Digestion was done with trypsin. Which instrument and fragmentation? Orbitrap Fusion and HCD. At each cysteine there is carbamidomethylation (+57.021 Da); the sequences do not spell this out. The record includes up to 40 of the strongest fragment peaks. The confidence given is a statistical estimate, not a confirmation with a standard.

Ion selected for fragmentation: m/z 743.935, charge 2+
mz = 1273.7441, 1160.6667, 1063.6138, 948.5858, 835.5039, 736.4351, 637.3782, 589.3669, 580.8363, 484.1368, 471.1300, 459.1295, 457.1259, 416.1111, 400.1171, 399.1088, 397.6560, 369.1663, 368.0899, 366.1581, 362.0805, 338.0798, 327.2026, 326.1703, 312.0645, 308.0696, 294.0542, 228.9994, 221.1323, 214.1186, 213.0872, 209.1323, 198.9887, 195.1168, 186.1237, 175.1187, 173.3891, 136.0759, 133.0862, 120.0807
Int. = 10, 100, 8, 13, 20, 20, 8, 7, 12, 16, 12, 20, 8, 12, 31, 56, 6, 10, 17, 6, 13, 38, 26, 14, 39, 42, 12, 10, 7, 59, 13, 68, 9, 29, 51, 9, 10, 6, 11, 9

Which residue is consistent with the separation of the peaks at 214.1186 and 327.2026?
The difference is 113.0840, which corresponds to leucine or isoleucine (L/I), residue mass 113.0841.

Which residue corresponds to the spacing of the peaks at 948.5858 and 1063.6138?
Difference 115.0280, in line with aspartate (D) (residue mass 115.0269).

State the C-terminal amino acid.
R, arginine.

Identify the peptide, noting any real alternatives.
NVLPDIVFTSLLR
Est. probability: 99%

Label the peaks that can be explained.
120.0807 Imm-F, 175.1187 y(1), 186.1237 a(2), 213.0872 internal PD, 214.1186 b(2), 326.1703 internal LPD, 327.2026 b(3), 580.8363 y(10) 2+, 589.3669 y(5), 637.3782 y(11) 2+, 736.4351 y(6), 835.5039 y(7), 948.5858 y(8), 1063.6138 y(9), 1160.6667 y(10), 1273.7441 y(11)

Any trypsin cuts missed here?
Zero.

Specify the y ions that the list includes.
y1, y5, y6, y7, y8, y9, y10 and y11.